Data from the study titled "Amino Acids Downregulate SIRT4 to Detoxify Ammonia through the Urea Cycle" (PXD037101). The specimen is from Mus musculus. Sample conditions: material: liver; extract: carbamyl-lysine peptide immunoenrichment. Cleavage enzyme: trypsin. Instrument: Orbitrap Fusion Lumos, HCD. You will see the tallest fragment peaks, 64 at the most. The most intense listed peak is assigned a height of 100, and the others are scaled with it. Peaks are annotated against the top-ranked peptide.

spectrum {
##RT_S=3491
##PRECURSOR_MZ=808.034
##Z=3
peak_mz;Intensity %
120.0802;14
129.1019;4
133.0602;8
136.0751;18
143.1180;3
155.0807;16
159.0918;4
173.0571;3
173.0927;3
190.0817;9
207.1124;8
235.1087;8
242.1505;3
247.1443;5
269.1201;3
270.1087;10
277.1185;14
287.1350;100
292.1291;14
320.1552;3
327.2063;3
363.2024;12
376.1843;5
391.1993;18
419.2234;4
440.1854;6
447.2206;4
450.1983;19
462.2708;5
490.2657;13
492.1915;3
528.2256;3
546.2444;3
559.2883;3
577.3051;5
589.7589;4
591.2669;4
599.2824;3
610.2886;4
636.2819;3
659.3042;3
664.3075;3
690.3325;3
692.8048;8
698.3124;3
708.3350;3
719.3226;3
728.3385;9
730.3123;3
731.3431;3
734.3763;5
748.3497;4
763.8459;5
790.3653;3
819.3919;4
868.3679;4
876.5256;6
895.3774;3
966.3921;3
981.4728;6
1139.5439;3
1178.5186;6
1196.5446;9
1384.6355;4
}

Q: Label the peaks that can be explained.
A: 120.0802: F immonium | 133.0602: y1 | 136.0751: Y immonium | 155.0807: internal PG | 173.0571: y2-NH3 | 190.0817: y2 | 207.1124: a2 | 235.1087: b2 | 242.1505: internal AAV | 247.1443: internal VF | 270.1087: y3-NH3 | 277.1185: internal FE | 287.1350: y3 | 292.1291: b3 | 363.2024: a4 | 376.1843: internal VFE | 391.1993: b4 | 447.2206: internal AVFE | 450.1983: y4 | 462.2708: a5 | 490.2657: b5 | 492.1915: internal SMC[Carbamidomethyl]I | 559.2883: b6-H2O | 577.3051: b6 | 690.3325: b7-H2O | 708.3350: b7 | 868.3679: b8 | 981.4728: b9 | 1139.5439: b11 | 1178.5186: b12-H2O | 1196.5446: b12 | 1384.6355: y14

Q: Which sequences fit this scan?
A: {"AYGVVSMC[Carbamidomethyl]IGTGMGAAAVFEYPGN": 0.99}

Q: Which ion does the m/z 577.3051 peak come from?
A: It is b6 at m/z 577.3051: the first 6 residues (AYGVVS), charge 1+.